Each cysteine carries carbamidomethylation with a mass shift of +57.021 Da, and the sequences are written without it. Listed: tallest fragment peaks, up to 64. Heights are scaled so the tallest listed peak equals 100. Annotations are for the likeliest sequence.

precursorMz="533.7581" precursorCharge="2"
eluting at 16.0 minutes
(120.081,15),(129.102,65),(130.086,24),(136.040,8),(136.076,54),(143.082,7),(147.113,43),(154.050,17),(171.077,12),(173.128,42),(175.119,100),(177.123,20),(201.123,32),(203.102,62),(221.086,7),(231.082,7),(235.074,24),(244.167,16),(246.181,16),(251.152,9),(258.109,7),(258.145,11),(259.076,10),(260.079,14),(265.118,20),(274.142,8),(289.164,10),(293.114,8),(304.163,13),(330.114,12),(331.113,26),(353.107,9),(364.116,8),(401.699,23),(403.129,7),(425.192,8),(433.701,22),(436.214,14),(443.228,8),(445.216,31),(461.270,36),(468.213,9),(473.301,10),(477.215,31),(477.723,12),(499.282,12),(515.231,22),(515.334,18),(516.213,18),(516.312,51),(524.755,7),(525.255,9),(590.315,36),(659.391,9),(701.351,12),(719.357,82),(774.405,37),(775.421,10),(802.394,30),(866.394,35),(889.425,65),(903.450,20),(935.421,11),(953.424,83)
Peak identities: 147.113: y1 +K | 246.181: y2 +V | 461.270: y4 +SQ | 590.315: y5 +E | 719.357: y6 +E | 866.394: y7 +M(ox) | 433.701: y7++ | 953.424: y8 +S | 477.215: y8++ | 201.123: b2 +IS | 129.102: y1-H2O | 130.086: y1-NH3 | 701.351: y6-H2O | 802.394: y7-CH4SO | 401.699: y7-CH4SO++ | 889.425: y8-CH4SO | 935.421: y8-H2O | 445.216: y8-CH4SO++ | 468.213: y8-H2O++ | 173.128: a2 | 524.755: prec-H2O++ | 364.116: int(SM(ox)E) | 525.255: prec-H2O++ M+1
Assignment: ISM(ox)EESQVK, 0.99
Formula: C43H75N11O18S
Precursor mass error: +0.4 ppm
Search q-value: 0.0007
Protein match: Vitellogenin domain-containing protein (pum2, A0A8C4GTF6)
Position in protein: 863-871
Stretches of unproven order: S6-Q7

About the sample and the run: Species sampled: Dicentrarchus labrax. Sample details: material: blood serum. Protein cleavage by trypsin. Mass spectrometer: Orbitrap Exploris 480.